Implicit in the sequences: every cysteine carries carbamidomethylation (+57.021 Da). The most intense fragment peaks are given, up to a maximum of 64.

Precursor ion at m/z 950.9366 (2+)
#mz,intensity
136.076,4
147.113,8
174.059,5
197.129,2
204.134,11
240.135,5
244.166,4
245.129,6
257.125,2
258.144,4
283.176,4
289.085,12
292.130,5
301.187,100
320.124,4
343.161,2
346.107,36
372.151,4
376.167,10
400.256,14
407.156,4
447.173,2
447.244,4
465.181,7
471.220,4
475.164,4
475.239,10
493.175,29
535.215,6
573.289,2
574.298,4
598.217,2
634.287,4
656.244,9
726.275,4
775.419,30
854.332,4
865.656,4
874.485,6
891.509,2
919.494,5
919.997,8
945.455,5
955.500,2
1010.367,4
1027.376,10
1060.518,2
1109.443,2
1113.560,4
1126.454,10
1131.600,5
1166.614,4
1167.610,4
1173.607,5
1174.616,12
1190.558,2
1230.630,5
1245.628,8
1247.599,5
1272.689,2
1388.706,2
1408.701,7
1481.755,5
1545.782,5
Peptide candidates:
1) (ac)-MDGFYDQQVPFMVPGK [near certain]
Modified residues: acetylation on the N-terminus; Precursor mass error: +2.7 ppm; Share of listed intensity explained: 72%; Protein match: ETS translocation variant 5 (ETV5, P41161); Organism: Homo sapiens; Measured neutral mass: 1899.859 Da; Residues whose order the peaks leave open: D6-Q8, P10-M12
Peak labels: y1 (147.113), y2 (204.134), y3 (301.187), y4 (400.256), y7 (775.419), y8 (874.485), y11 (1245.628), y12 (1408.701), b1 (174.059), b2 (289.085), b3 (346.107), b4 (493.175), b5 (656.244), b8 (1027.376), b9 (1126.454), y3-18 (283.176), b4-18 (475.164), a4 (465.181), int VP (197.129), int PF (245.129), int QQ (257.125), int DGF (320.124), int DQQ (372.151), int PFM (376.167), int YDQ (407.156), int DQQV (471.220), int VPFM (475.239), int YDQQ (535.215), Y immonium (136.076)

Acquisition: Taxonomy: Homo sapiens. The sample: strain: U2OS; treatment: hydroxyurea; time: 24 h; extract: His10-SUMO-2 conjugate purification (denaturing). The proteins underwent trypsin digestion. Fragmentation type: HCD.